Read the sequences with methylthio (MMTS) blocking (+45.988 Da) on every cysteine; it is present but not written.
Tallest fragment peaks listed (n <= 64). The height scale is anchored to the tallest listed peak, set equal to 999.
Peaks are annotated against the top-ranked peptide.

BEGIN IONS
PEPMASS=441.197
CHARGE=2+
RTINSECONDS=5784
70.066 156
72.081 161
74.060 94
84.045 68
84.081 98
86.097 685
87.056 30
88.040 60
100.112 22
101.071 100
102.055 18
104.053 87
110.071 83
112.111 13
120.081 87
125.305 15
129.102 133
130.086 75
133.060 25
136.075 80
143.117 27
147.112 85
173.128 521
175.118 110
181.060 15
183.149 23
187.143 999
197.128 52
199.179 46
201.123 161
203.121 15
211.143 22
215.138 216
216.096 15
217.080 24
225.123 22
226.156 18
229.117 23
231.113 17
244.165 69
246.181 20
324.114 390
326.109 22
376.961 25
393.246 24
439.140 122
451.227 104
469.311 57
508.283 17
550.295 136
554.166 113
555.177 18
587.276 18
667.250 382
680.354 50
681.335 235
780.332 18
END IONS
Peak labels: 175.118 = y1 | 324.114 = y2 | 439.140 = y3 | 554.166 = y4 | 667.250 = y5 | 780.332 = y6 | 215.138 = b2 | 197.128 = b2-H2O | 74.060 = a1 | 187.143 = a2 | 201.123 = int(LD-CO) | 229.117 = int(LD) | 86.097 = immonium L/I | 88.040 = immonium D
Proposed peptide: TLLDDCR
Estimated probability: 99%
Formula: C34H60N10O13S2 | Monoisotopic mass: 880.3783 Da | Explained intensity: 54% | Bond coverage: 6 of 6 | Order not shown by the fragments: none

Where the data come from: organism=Saccharomyces cerevisiae. Sample conditions: material: whole cell lysate, affinity pulldown eluate; medium: YPD; time: mid-exponential phase. Protein digestion was performed with trypsin. The instrument was Q Exactive.